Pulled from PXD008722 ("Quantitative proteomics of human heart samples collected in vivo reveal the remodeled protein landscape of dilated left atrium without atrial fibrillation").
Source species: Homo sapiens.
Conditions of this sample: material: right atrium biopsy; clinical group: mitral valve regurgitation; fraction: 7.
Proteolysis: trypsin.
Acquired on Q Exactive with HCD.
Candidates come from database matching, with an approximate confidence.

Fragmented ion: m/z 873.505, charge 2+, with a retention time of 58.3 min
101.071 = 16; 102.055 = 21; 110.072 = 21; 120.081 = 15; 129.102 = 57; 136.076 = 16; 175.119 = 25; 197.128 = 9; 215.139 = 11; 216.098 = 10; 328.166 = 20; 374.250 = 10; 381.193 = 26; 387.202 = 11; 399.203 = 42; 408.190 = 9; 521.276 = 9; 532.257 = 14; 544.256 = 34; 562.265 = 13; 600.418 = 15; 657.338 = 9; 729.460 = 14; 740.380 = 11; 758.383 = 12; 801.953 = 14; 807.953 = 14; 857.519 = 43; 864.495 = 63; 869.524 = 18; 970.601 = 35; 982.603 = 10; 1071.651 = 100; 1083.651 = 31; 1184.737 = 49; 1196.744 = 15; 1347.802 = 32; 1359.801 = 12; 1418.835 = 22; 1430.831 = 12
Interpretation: [Formyl]-LWAYLTIQELLAKR (moderate)
Observed mass: 1744.995 Da
Peak identities:
101.071 Q immonium
102.055 E immonium
136.076 Y immonium
175.119 y(1)
197.128 int(LT-H2O)
215.139 int(LT)
328.166 b(2)
374.250 y(3)
381.193 b(3)-H2O
399.203 b(3)
544.256 b(4)-H2O
562.265 b(4)
600.418 y(5)
657.338 b(5)-H2O
729.460 y(6)
758.383 b(6)-H2O
857.519 y(7)
864.495 prec-H2O^2
970.601 y(8)
1071.651 y(9)
1184.737 y(10)
1347.802 y(11)
1418.835 y(12)